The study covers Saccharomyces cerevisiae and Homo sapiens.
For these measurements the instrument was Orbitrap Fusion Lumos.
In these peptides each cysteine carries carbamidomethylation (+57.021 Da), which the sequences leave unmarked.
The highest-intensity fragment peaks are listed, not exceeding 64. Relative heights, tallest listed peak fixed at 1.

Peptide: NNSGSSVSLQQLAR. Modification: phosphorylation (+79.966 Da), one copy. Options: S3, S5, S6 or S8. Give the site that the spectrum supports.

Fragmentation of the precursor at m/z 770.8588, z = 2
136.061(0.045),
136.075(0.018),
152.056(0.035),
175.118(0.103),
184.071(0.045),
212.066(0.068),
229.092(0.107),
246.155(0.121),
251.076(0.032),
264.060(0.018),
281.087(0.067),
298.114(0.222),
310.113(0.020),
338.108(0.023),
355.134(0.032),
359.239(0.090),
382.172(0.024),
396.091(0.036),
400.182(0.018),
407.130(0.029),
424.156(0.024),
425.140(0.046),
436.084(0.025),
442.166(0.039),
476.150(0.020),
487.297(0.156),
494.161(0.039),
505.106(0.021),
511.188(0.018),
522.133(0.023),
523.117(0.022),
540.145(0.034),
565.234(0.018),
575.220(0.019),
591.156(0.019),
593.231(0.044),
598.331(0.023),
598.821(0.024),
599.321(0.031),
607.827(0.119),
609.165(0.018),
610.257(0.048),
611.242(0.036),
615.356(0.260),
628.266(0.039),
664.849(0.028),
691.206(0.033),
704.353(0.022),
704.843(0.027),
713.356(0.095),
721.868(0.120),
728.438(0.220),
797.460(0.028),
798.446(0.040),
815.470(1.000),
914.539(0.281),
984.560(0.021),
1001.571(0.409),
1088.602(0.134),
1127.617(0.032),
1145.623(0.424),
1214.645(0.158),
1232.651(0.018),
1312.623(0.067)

So it is S3: NNS(ph)GSSVSLQQLAR. S3 accounts for b3 at 396.091, y10 at 1088.602 and y11 at 1145.623, which S5 cannot do. Checked against y9 at 1001.571, y10 at 1088.602 and y11 at 1145.623: S3 fits, no fit for S6. S3 accounts for y7 at 815.470, y9 at 1001.571 and y11 at 1145.623, which S8 cannot do.

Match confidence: 99%
Peak annotations: 175.118 (y1) | 212.066 (b2-NH3) | 229.092 (b2) | 246.155 (y2) | 298.114 (b3-H3PO4) | 355.134 (b4-H3PO4) | 359.239 (y3) | 396.091 (b3) | 436.084 (b4-NH3) | 442.166 (b5-H3PO4) | 487.297 (y4) | 522.133 (b5-H2O) | 523.117 (b5-NH3) | 540.145 (b5) | 598.331 (y5-NH3) | 607.827 (y12-H3PO4 2+) | 609.165 (b6-H2O) | 615.356 (y5) | 628.266 (b7-H3PO4) | 664.849 (y13-H3PO4 2+) | 721.868 (p-H3PO4 2+) | 728.438 (y6) | 797.460 (y7-H2O) | 798.446 (y7-NH3) | 815.470 (y7) | 914.539 (y8) | 1001.571 (y9) | 1088.602 (y10) | 1127.617 (y11-H2O) | 1145.623 (y11) | 1214.645 (y12-H3PO4) | 1312.623 (y12)